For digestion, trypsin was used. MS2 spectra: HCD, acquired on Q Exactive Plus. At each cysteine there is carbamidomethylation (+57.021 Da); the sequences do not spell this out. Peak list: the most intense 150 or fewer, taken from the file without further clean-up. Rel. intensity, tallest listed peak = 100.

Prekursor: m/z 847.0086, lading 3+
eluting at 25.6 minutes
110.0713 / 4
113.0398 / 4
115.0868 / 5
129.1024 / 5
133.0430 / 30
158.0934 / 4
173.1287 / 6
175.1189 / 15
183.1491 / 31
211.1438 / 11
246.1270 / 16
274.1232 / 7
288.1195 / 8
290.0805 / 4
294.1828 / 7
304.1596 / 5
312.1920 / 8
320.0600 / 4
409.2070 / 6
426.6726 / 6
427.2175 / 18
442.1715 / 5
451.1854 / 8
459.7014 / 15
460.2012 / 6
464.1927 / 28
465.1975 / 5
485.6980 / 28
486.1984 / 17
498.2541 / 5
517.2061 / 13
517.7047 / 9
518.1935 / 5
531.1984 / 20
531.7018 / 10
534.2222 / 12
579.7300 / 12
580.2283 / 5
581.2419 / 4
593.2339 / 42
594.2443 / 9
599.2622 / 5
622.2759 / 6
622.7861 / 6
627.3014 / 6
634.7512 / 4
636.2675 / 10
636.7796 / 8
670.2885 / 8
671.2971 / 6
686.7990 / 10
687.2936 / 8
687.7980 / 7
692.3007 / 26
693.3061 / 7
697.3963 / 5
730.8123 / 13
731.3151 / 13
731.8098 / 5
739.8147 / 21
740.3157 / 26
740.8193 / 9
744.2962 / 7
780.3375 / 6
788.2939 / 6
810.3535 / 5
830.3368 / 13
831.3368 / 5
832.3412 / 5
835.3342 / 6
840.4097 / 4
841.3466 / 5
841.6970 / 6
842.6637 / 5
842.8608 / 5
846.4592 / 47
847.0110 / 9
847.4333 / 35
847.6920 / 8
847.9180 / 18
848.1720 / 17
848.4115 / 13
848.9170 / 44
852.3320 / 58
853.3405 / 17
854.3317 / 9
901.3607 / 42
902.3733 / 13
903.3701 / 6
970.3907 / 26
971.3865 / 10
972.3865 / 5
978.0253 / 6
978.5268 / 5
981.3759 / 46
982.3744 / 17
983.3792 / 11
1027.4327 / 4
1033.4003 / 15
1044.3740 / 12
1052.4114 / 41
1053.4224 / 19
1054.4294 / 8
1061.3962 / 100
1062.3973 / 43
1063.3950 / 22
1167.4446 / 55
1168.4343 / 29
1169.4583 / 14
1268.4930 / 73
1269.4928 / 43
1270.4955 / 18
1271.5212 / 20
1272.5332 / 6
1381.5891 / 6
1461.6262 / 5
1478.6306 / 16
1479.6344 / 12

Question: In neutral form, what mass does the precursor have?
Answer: Neutral mass = 3 × (m/z − 1.00728) = 2538.004 Da.

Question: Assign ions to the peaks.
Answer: imm(H) (110.07) | a1 (133.04) | y1-NH3 (158.09) | y1 (175.12) | int PL-CO (183.15) | int PL (211.14) | a2 (246.13) | b2 (274.12) | y4-H2O^2 (288.12) | int EC (290.08) | int PLT-H2O (294.18) | y2 (304.16) | int PLT (312.19) | y6^2 (426.67) | int PLTD (427.22) | b8^2 (451.19) | y3 (464.19) | y3 isotope (465.20) | int PLTDA (498.25) | y8-NH3^2 (518.19) | b9^2 (531.20) | b9^2 isotope (531.70) | b10^2 (579.73) | b10^2 isotope (580.23) | b5-H2O (581.24) | y4 (593.23) | b5 (599.26) | int PLTDAE (627.30) | y10^2 (634.75) | b11^2 (636.27) | b6 (670.29) | b6 isotope (671.30) | b12^2 (686.80) | y5 (692.30) | y5 isotope (693.31) | y12-H2O^2 (730.81) | y12-NH3^2 (731.32) | y12^2 (739.81) | y12^2 isotope (740.32) | y12^2 2nd isotope (740.82) | b13^2 (744.30) | b7 (830.34) | b7 isotope (831.34) | b7 2nd isotope (832.34) | b15-H2O^2 (835.33) | precursor-NH3^3 (841.35) | precursor^3 (847.01) | y6 (852.33) | y6 isotope (853.34) | b8 (901.36) | y7 (981.38) | y7 isotope (982.37) | y7 2nd isotope (983.38) | a9 (1033.40) | y8 (1052.41) | y8 isotope (1053.42) | y8 2nd isotope (1054.43) | b9 (1061.40) | b9 isotope (1062.40) | b9 2nd isotope (1063.40) | y9 (1167.44) | y10 (1268.49) | y10 isotope (1269.49) | y10 2nd isotope (1270.50) | b11 (1271.52) | b11 isotope (1272.53) | y11 (1381.59) | y12-NH3 (1461.63) | y12 (1478.63) | y12 isotope (1479.63)

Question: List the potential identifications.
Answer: CLSTHACACPLTDAECVECER
Certainty: firm, 99%
Could also be: nothing close

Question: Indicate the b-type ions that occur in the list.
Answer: b2, b5, b6, b7, b8, b9, b10, b11, b12 and b13.

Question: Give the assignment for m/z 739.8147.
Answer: Peak at m/z 739.8147, assigned y12^2: the last 12 residues (PLTDAECVECER), charge 2+.

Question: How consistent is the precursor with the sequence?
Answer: Taking 847.0095 as the calculated m/z, the error equals -1.0 ppm.